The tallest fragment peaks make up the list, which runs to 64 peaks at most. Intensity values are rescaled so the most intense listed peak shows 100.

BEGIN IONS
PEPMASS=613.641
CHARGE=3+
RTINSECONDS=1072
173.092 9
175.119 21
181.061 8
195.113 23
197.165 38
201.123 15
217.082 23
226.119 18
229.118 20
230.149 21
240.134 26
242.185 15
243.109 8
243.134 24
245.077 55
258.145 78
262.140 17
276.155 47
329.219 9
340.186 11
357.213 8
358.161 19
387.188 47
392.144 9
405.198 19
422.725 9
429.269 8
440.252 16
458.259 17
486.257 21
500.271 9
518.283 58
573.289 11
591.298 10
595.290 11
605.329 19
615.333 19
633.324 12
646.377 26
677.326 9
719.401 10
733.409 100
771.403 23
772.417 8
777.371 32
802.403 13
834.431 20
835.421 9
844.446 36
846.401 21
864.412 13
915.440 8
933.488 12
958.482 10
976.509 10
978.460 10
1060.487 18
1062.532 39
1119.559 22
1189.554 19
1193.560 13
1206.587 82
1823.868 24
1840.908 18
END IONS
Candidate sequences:
  KIDEFSGSNQSKLEEK (0.99)
Modifications: none; Elemental formula: C78H127N21O30; Calculated monoisotopic mass: 1837.9058 Da; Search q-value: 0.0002; Precursor neutral mass: 1837.901 Da; Order not shown by the fragments: K1-I2, E15-K16
Explained peaks:
276.16: y2
405.20: y3
518.28: y4
646.38: y5
733.41: y6
1062.53: y9
1119.56: y10
1206.59: y11
677.33: y12²⁺
242.19: b2
357.21: b3
486.26: b4
633.32: b5
777.37: b7
864.41: b8
978.46: b9
1193.56: b11
258.15: y2-H2O
387.19: y3-H2O
500.27: y4-H2O
844.45: y7-NH3
422.73: y7-NH3²⁺
958.48: y8-NH3
1189.55: y11-NH3
595.29: y11-NH3²⁺
340.19: b3-NH3
846.40: b8-H2O
329.22: a3
458.26: a4
605.33: a5
201.12: int ID-CO
217.08: int DE-CO
229.12: int ID
243.11: int NQ
243.13: int LE
245.08: int DE
358.16: int IDE
392.14: int DEF

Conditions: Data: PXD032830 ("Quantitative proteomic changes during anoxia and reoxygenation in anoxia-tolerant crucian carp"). Sample details: organism: Carassius carassius. The sample was digested using trypsin. Data acquired on Q Exactive.